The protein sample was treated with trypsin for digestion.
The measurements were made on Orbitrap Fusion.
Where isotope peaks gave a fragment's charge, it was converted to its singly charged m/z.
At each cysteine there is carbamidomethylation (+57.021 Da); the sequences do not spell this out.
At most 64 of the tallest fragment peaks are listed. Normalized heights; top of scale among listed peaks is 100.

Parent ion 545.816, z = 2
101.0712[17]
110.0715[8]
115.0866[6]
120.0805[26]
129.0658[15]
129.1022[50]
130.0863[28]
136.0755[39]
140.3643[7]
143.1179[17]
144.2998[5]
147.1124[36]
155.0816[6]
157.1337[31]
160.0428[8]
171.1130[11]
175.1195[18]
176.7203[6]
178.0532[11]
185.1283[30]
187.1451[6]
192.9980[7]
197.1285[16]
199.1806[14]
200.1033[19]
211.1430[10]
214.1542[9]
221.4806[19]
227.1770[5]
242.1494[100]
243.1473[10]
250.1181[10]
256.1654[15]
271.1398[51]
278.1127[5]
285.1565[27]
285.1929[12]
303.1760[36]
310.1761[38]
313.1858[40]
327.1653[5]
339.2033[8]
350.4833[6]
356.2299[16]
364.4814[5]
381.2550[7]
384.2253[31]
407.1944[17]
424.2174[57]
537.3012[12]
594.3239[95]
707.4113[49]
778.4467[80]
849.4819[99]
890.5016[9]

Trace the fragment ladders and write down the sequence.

Given a precursor m/z of 545.816 and a charge of 2+, the neutral mass equals 1089.617 Da.

y series, read from the C-terminus, starting from water plus a proton (19.018):
y1 147.1124: +128.0946 = K
y2 310.1761: +163.0637 = Y
y3 424.2174: +114.0413 = N
y4 537.3012: +113.0838 = L/I
y5 594.3239: +57.0227 = G
y6 707.4113: +113.0874 = L/I
y7 778.4467: +71.0354 = A
y8 849.4819: +71.0352 = A
The gap from the last y ion to the whole peptide (MH+) is 241.14, which corresponds to possibly L/I + Q

b ladder (N-terminus first), start = proton (1.007):
b ion 129.0658: +128.0585 = possibly Q, or A + G
b ion 242.1494: +113.0836 = L/I
b ion 313.1858: +71.0364 = A
b ion 384.2253: +71.0395 = A

Combined: [128.0585 Da]LAALGLNYK. These steps give only the mass of each gap. Leu and Ile weigh the same, so both are written L.

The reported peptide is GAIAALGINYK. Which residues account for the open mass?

128.0585 Da is GA, whose residues add up to 128.059.
Peptide mass: 1089.618 Da (calculated).

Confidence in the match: 99%
Peak annotations: {"101.0712": "a2", "129.0658": "b2", "129.1022": "y1-H2O", "130.0863": "y1-NH3", "136.0755": "imm. Y", "143.1179": "int. LG-CO", "147.1124": "y1", "157.1337": "int. AI-CO", "171.1130": "int. LG", "185.1283": "int. AI", "214.1542": "a3", "242.1494": "b3", "250.1181": "int. NY-CO", "256.1654": "int. AIA", "278.1127": "int. NY", "285.1565": "int. GIN", "285.1929": "a4", "310.1761": "y2", "313.1858": "b4", "356.2299": "a5", "384.2253": "b5", "407.1944": "y3-NH3", "424.2174": "y3", "537.3012": "y4", "594.3239": "y5", "707.4113": "y6", "778.4467": "y7", "849.4819": "y8"}